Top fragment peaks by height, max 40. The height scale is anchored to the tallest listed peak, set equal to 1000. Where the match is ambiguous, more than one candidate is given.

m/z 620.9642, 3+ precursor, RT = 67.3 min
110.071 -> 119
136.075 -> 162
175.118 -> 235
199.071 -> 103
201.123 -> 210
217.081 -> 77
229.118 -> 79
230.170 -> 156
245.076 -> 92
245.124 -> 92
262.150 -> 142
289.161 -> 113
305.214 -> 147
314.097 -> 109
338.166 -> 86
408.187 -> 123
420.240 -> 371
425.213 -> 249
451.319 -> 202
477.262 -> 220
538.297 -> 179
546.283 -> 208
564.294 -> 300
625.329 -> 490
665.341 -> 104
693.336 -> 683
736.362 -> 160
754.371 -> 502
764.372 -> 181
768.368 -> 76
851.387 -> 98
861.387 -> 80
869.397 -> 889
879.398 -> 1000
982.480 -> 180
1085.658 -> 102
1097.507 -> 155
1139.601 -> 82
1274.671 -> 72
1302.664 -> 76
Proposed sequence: [+304.2071]-N[+0.9840]GSEADIDESLYSR [confident]
Modifications: a TMTpro tag on the N-terminus and deamidation on N1
Monoisotopic mass: 1859.8710 Da
Mass error: -0.1 ppm
Explained intensity: 86%
Order taken from the database: none
Labelled peaks:
imm(Y): 136.075
y1+: 175.118
int SE-H2O: 199.071
int SL: 201.123
int SE: 217.081
int DI: 229.118
int DE: 245.076
y2-NH3+: 245.124
y2+: 262.150
whole tag: 305.214
y3-NH3+: 408.187
b1+: 420.240
y3+: 425.213
b2+: 477.262
y4+: 538.297
b3-H2O+: 546.283
b3+: 564.294
y5+: 625.329
a4+: 665.341
b4+: 693.336
y6-H2O+: 736.362
y6+: 754.371
b5+: 764.372
y7-H2O+: 851.387
b6-H2O+: 861.387
y7+: 869.397
b6+: 879.398
y8+: 982.480
y9+: 1097.507

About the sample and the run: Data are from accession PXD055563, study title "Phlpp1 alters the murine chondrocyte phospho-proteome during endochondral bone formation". The origin of the sample is Mus musculus. Conditions of this sample: material: chondrocytes; extract: total protein (unenriched); fraction: 03. Cleaved with trypsin. The mass spectrometer was Orbitrap Fusion Lumos.